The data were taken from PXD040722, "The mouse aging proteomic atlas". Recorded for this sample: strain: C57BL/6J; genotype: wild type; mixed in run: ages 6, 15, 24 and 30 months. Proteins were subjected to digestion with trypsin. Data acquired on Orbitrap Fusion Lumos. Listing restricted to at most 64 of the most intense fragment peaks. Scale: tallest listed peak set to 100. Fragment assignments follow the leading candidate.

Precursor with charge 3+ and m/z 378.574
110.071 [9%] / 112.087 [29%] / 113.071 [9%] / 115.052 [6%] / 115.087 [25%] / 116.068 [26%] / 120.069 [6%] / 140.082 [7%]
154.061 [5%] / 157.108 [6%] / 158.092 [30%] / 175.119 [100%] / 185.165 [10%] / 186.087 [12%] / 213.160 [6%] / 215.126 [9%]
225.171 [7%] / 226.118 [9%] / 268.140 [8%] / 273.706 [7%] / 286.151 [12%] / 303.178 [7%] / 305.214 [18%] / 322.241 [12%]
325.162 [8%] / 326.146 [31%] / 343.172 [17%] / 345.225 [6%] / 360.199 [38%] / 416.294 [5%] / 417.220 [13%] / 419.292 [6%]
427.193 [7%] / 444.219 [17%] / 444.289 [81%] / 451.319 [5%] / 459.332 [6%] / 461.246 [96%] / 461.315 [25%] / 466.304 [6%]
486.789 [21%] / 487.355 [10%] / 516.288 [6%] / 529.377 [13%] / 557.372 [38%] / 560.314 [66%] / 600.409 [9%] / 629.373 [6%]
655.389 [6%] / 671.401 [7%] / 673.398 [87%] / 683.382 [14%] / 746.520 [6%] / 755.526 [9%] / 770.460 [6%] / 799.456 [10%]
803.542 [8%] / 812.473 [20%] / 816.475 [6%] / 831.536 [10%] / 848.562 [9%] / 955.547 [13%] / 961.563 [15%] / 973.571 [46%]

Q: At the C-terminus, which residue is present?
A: Arginine, written R.

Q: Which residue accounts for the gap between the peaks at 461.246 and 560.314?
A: With a residue mass of 99.068, valine (V) matches the gap of 99.068.

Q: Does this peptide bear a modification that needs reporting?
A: Yes, the peptide has a TMTpro tag on the N-terminus.

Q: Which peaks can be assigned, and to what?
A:
- 175.12: y1
- 303.18: y2
- 360.20: y3
- 461.25: y4
- 560.31: y5
- 673.40: y6
- 461.32: b1
- 831.54: b5
- 157.11: y1-H2O
- 158.09: y1-NH3
- 286.15: y2-NH3
- 343.17: y3-NH3
- 444.22: y4-NH3
- 655.39: y6-H2O
- 557.37: b2-NH3
- 803.54: a5
- 185.17: LV-CO internal
- 186.09: GQ internal
- 213.16: LV internal
- 112.09: immonium R-NH3
- 305.21: whole tag

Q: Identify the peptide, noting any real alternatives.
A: (tmtpro)-RLVTGQR
Confidence in the match: confident

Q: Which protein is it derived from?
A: Laminin subunit beta-1 (Lamb1, P02469), residues 483 to 489.

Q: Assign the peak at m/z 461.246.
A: What appears at m/z 461.246 is y4, namely the last 4 residues (TGQR), charge 1+.

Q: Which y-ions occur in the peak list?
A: y1, y2, y3, y4, y5 and y6.

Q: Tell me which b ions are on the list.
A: b1 and b5.